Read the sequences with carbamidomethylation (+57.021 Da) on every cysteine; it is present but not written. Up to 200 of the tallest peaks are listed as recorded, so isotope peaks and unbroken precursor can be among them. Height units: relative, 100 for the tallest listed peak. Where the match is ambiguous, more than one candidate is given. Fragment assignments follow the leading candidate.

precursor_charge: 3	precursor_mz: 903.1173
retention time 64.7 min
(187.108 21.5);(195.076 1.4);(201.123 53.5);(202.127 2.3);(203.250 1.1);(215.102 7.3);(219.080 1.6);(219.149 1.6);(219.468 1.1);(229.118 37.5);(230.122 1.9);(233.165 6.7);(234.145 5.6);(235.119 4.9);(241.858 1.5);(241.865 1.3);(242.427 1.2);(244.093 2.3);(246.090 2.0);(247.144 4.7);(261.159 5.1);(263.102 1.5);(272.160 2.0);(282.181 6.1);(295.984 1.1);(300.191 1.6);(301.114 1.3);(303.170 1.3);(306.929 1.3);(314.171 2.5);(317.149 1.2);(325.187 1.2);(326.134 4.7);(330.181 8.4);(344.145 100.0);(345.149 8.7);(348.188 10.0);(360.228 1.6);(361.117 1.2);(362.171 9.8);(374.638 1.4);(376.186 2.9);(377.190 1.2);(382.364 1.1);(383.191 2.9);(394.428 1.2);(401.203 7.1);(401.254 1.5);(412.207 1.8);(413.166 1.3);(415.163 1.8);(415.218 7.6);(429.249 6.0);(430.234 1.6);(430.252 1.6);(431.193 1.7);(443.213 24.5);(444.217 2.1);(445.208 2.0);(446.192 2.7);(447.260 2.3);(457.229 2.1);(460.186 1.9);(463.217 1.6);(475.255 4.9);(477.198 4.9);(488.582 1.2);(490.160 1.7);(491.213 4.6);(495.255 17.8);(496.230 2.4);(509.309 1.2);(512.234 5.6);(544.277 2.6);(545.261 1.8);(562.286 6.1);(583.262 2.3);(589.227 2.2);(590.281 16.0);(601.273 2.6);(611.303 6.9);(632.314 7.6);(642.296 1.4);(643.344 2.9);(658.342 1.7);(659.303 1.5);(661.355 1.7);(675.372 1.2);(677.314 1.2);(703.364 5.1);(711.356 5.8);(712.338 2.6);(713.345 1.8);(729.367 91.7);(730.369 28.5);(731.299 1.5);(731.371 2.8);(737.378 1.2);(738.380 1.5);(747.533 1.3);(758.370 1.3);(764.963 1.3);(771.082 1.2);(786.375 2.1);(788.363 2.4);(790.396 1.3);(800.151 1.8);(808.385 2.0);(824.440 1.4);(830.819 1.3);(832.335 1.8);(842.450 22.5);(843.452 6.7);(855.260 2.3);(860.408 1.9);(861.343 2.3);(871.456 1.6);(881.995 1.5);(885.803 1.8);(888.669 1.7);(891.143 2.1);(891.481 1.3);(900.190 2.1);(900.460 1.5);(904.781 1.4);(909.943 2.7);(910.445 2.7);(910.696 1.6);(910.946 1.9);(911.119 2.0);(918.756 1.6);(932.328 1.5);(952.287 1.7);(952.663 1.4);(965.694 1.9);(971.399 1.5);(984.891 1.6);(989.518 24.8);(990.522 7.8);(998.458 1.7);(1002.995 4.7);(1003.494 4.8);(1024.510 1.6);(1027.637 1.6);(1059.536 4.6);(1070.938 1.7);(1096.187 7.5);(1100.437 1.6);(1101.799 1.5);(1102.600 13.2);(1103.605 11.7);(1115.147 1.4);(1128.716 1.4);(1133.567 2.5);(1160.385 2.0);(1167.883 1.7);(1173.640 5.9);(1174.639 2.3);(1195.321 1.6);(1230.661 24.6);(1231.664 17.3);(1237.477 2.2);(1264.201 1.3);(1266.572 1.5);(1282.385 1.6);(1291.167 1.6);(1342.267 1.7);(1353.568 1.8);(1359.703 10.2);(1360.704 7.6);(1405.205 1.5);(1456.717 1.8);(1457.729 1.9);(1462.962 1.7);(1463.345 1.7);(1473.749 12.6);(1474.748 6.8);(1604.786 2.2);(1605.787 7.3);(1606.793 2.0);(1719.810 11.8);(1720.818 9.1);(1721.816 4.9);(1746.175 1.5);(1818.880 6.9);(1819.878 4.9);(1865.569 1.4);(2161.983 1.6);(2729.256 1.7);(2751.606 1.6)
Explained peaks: {"234.145": "y(2) +SK", "348.188": "y(3) +N", "495.255": "y(4) +F", "632.314": "y(5) +H", "729.367": "y(6) +P", "842.450": "y(7) +L", "989.518": "y(8) +F", "1102.600": "y(9) +L", "1173.640": "y(10) +A", "1230.661": "y(11) +G", "1359.703": "y(12) +E", "1473.749": "y(13) +N", "737.378": "y(13)(2+)", "1604.786": "y(14) +M", "1719.810": "y(15) +D", "860.408": "y(15)(2+)", "1818.880": "y(16) +V", "909.943": "y(16)(2+)", "1002.995": "y(18)(2+) +SV", "1059.536": "y(19)(2+) +L", "229.118": "b(2) +DL", "344.145": "b(3) +D", "443.213": "b(4) +V", "590.281": "b(5) +F", "703.364": "b(6) +L", "790.396": "b(7) +S", "711.356": "y(6)-H2O", "712.338": "y(6)-NH3", "824.440": "y(7)-H2O", "1456.717": "y(13)-NH3", "326.134": "b(3)-H2O", "871.456": "b(8)-H2O", "201.123": "a(2)", "415.218": "a(4)", "562.286": "a(5)", "675.372": "a(6)", "187.108": "int SV", "215.102": "int DV", "219.149": "int VF-CO", "233.165": "int FL-CO", "235.119": "int PH", "244.093": "int NE", "246.090": "int MN", "247.144": "int VF", "261.159": "int FL", "282.181": "int LSV-H2O", "300.191": "int LSV", "301.114": "int NEG", "314.171": "int VVD", "360.228": "int VFL", "361.117": "int DMN", "362.171": "int DVF", "401.203": "int SVVD", "445.208": "int VVDM", "447.260": "int VFLS", "460.186": "int VDMN", "475.255": "int LDVF", "490.160": "int DMNE", "496.230": "int PHFN", "583.262": "int PHFNS", "202.127": "a(2) iso1", "230.122": "b(2) iso1", "345.149": "b(3) iso1", "444.217": "b(4) iso1", "713.345": "y(6)-NH3 iso1", "730.369": "y(6) iso1", "731.371": "y(6) iso2", "843.452": "y(7) iso1", "910.445": "y(16)(2+) iso1", "910.946": "y(16)(2+) iso2", "990.522": "y(8) iso1", "1003.494": "y(18)(2+) iso1", "1103.605": "y(9) iso1", "1174.639": "y(10) iso1", "1231.664": "y(11) iso1", "1360.704": "y(12) iso1", "1457.729": "y(13)-NH3 iso1", "1474.748": "y(13) iso1", "1720.818": "y(15) iso1", "1721.816": "y(15) iso2", "1819.878": "y(16) iso1"}
Shortlist: {"DLDVFLSVVDMNEGALFLPHFNSK": "99%"}
Elemental formula: C124H187N29O37S
Theoretical neutral mass: 2706.3363 Da
Precursor mass error: -2.3 ppm
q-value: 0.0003

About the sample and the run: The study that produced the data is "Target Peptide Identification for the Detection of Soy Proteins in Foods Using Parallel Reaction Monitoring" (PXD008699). Taxon: Glycine max. Experimental condition: material: seed (soy ingredient); extract: Tris-HCl urea DTT PVPP buffer, tryptic digest. Cleaved with trypsin. The instrument was Q Exactive, and the fragmentation method was HCD.